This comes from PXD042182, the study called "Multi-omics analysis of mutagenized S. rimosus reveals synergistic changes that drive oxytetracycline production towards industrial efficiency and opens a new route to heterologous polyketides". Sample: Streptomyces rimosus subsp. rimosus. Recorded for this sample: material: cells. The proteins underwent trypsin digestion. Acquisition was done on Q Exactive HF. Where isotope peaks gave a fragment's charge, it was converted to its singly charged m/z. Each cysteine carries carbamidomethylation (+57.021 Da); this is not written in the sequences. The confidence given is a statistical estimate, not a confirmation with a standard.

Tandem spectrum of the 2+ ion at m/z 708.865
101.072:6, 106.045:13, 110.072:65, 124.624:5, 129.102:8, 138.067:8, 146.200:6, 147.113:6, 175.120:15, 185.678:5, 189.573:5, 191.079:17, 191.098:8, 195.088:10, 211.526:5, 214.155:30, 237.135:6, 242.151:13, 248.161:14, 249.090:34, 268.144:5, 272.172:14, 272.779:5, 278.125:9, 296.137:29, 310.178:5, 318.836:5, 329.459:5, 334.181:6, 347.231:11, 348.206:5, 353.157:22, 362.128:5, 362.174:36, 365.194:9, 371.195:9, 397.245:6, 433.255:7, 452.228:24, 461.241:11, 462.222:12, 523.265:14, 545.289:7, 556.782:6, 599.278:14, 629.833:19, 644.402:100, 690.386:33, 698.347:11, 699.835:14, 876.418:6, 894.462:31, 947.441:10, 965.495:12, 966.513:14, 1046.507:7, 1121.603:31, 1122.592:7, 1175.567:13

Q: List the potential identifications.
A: SAHGVAPVVHDEAK
P(correct): 99%

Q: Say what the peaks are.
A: 147.113 [y1], 462.222 [y4], 599.278 [y5], 698.347 [y6], 894.462 [y8], 965.495 [y9], 1121.603 [y11], 629.833 [y12++], 296.137 [b3], 353.157 [b4], 452.228 [b5], 523.265 [b6], 129.102 [y1-H2O], 278.125 [b3-H2O], 268.144 [a3], 365.194 [int. AHGV], 433.255 [int. PVVH], 110.072 [imm. H]

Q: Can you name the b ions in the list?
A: b3, b4, b5 and b6.

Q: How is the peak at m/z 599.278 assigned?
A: m/z 599.278 is identified as y5, representing the last 5 residues (HDEAK), charge 1+.

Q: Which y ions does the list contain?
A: y1, y4, y5, y6, y8, y9, y11 and y12.